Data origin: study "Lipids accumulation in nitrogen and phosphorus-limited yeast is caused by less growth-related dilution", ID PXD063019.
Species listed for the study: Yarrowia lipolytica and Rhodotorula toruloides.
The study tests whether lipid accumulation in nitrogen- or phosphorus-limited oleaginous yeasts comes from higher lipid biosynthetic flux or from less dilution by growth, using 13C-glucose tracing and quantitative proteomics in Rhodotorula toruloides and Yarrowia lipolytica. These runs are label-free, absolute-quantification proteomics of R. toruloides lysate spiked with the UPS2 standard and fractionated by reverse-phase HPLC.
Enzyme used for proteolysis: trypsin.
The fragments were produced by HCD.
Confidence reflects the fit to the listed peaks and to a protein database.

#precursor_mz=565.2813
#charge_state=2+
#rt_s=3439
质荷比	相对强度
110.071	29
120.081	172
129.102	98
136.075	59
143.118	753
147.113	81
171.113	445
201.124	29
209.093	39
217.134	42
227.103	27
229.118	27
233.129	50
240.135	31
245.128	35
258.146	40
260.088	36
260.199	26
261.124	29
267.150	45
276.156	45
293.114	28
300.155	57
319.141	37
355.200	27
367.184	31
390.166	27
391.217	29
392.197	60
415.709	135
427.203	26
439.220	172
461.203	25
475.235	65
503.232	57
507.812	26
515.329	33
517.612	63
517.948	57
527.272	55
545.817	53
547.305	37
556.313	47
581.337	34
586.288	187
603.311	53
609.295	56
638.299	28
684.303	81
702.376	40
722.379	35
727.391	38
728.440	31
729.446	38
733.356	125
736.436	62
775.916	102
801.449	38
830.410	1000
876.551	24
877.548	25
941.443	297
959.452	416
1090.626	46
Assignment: AVEPFFYEK, high
Elemental formula: C56H76N10O15
Theoretical neutral mass: 1128.5492 Da
Precursor mass error: -1.0 ppm
Bonds covered: 7 of 8
Observed mass: 1128.548 Da
Peptide ends: one end was not made by the enzyme
Residues whose order the peaks leave open: A1-V2
Ion assignments:
y1	147.113
y2	276.156
y3	439.220
y4	586.288
y5	733.356
y5++	367.184
y6	830.410
y6++	415.709
y7	959.452
b2	171.113
b3	300.155
y1-H2O	129.102
y2-H2O	258.146
y7-H2O	941.443
a2	143.118
int(VE-CO)	201.124
int(EP-H2O)	209.093
int(PF-CO)	217.134
int(EP)	227.103
int(VE)	229.118
int(PF)	245.128
int(YE)	293.114
int(PFF)	392.197
int(PFFYE)	684.303
imm(F)	120.081
imm(Y)	136.075